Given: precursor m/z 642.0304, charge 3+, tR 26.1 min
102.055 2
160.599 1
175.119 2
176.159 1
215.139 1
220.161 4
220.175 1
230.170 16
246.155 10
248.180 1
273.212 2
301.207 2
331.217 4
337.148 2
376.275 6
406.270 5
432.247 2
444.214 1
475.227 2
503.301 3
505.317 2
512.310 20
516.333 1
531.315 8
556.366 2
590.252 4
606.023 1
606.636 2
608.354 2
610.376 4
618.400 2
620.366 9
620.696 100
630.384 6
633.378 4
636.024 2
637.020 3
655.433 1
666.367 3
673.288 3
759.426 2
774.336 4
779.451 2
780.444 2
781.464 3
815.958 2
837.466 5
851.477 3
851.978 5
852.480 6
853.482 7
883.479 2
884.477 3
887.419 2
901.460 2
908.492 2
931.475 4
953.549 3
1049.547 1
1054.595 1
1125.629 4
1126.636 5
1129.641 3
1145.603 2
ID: (tmt)-AAALVRPDGYTGM(ox)K(tmt) [very likely]
Mods: a TMT 6/10/11-plex tag on the N-terminus, oxidation on M13 and a TMT 6/10/11-plex tag on K14
Molecular formula: C79[13C]8H144N20[15N]2O24S
Error: +2.1 ppm
Share of listed intensity explained: 53%
Source protein: HD family phosphohydrolase (DQK91_11505, A0A6P1ZG91)
Organism: Oceanidesulfovibrio marinus
Matched peaks:
102.055 2 n/a
160.599 1 n/a
175.119 2 n/a
176.159 1 n/a
215.139 1 n/a
220.161 4 n/a
220.175 1 n/a
230.170 16 whole tag
246.155 10 n/a
248.180 1 n/a
273.212 2 a1
301.207 2 b1
331.217 4 n/a
337.148 2 n/a
376.275 6 y1
406.270 5 b6^2
432.247 2 n/a
444.214 1 n/a
475.227 2 n/a
503.301 3 b8-18^2
505.317 2 n/a
512.310 20 b8^2
516.333 1 y3-64
531.315 8 n/a
556.366 2 b4
590.252 4 n/a
606.023 1 n/a
606.636 2 n/a
608.354 2 n/a
610.376 4 n/a
618.400 2 n/a
620.366 9 n/a
620.696 100 prec-64^3
630.384 6 n/a
633.378 4 n/a
636.024 2 prec-18^3
637.020 3 n/a
655.433 1 b5
666.367 3 n/a
673.288 3 n/a
759.426 2 n/a
774.336 4 n/a
779.451 2 n/a
780.444 2 y5-64
781.464 3 n/a
815.958 2 n/a
837.466 5 y6-64
851.477 3 n/a
851.978 5 n/a
852.480 6 n/a
853.482 7 n/a
883.479 2 n/a
884.477 3 n/a
887.419 2 n/a
901.460 2 y6
908.492 2 n/a
931.475 4 n/a
953.549 3 n/a
1049.547 1 y8-64
1054.595 1 n/a
1125.629 4 n/a
1126.636 5 n/a
1129.641 3 n/a
1145.603 2 n/a
Probably co-isolated: (tmt)-TTAYLEK(tmt) (2+, m/z 642.39): y2 505.317, y3 618.400, b4 666.367, b5 779.451, y4 781.464, b6 908.492, y6 953.549

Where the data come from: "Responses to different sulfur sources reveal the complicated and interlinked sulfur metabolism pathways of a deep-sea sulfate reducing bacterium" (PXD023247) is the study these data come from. Biological source: Oceanidesulfovibrio marinus. The digest was prepared with trypsin. The mass spectrometer used was Q Exactive Plus, with HCD as the fragmentation method.